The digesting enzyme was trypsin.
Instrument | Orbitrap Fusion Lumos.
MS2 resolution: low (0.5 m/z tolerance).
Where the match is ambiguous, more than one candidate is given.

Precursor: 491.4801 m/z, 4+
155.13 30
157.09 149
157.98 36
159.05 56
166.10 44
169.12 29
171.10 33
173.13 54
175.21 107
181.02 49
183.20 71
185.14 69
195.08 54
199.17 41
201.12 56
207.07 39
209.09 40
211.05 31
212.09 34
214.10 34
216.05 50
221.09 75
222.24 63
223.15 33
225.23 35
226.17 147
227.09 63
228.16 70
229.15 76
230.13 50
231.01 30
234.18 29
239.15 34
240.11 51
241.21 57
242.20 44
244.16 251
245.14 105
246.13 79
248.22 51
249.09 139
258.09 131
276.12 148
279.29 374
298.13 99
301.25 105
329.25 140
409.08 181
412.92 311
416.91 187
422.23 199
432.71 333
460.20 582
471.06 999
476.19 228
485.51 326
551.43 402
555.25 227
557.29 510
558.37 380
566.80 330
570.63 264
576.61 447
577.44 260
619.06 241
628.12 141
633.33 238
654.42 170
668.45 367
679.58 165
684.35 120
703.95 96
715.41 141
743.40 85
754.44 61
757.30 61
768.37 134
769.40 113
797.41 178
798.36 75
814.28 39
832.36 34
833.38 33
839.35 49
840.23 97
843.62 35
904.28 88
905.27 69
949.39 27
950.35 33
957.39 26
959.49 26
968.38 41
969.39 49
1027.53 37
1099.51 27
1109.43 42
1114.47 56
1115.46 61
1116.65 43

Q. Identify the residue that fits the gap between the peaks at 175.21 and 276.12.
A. With a residue mass of 101.05, threonine (T) matches the gap of 100.91.

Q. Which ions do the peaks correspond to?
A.
ion	m/z
y1 +R	175.21
y2 +T	276.12
y4 +PS	460.20
y5(2+) +P	279.29
y6 +A	628.12
b2 +C(cam)H	298.13
b9(2+)	551.43
b11(2+) +YA	668.45
b12(2+) +A	703.95
y1-18	157.09
y2-18	258.09
b7-18	832.36
b13-18(2+)	743.40
y5 or y10(2+)	557.29

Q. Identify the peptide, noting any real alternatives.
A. C(cam)HVSTHQHNYAAPPSTR
Probability correct: 0.99
Next best: none close

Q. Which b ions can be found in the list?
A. b2, b9, b11 and b12.

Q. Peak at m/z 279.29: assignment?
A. Peak m/z 279.29 -> y5(2+): the last 5 residues (PPSTR), charge 2+.

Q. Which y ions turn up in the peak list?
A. y1, y2, y4, y5 and y6.